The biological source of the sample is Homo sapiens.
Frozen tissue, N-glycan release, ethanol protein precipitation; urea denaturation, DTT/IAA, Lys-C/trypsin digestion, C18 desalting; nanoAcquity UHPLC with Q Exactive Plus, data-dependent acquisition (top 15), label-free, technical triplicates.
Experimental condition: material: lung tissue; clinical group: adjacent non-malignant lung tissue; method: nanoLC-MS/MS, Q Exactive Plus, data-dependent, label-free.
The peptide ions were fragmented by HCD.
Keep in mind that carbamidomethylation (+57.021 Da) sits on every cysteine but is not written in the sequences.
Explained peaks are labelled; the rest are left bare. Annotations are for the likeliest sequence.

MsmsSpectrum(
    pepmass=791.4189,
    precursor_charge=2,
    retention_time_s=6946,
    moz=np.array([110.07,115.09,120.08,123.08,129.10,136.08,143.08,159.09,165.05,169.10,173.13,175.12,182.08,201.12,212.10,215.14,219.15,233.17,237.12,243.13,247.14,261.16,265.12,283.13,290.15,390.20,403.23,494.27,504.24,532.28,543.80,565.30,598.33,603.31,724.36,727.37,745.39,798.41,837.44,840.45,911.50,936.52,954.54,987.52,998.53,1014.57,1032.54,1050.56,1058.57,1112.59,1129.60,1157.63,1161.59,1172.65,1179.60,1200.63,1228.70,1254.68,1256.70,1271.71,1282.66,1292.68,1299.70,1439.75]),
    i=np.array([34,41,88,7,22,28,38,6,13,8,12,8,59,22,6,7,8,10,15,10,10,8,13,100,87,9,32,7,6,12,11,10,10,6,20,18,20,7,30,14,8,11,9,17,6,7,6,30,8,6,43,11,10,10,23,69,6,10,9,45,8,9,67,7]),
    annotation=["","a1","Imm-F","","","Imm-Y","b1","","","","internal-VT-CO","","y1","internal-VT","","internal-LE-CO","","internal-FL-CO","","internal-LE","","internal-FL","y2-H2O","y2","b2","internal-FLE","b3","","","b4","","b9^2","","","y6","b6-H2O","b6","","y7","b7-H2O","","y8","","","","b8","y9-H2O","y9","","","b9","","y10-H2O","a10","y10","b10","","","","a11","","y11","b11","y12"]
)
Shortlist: {"(carb)-VFLENVIRDAVTY": "almost certain"}
Chemical formula: C72H112N18O22; Precursor error: +2.1 ppm; Cleavages seen: 12 of 12; Organism: Homo sapiens; Measured neutral mass: 1580.823 Da; Order not fixed by the main ion series: none